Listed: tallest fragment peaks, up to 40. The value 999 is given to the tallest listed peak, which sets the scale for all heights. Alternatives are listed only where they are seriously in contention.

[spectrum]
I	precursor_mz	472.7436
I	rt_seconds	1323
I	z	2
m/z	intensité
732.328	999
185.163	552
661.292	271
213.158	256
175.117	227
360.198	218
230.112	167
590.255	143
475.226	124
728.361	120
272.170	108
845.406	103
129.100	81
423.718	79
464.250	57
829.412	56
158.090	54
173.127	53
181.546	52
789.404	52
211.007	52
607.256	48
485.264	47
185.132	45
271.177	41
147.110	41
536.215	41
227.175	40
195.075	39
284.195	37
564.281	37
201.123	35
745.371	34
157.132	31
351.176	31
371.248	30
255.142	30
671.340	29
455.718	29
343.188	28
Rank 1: VLAADDQGR 99%
Modifications: none | Calculated mass: 943.4723 Da | Precursor mass error: +0.4 ppm | Cleavages seen: 7 of 8 | Stretches of unproven order: Q7-G8
Fragment annotation:
| m/z | ion |
|---|---|
| 732.328 | y7 |
| 185.163 | a2 |
| 661.292 | y6 |
| 213.158 | b2 |
| 175.117 | y1 |
| 360.198 | y3 |
| 590.255 | y5 |
| 475.226 | y4 |
| 845.406 | y8 |
| 158.090 | y1-NH3 |
| 284.195 | b3 |

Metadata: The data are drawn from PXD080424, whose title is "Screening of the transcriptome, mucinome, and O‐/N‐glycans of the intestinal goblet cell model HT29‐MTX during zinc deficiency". Sample organism: Homo sapiens. Digestion was done with trypsin. Setup: Orbitrap Eclipse, HCD.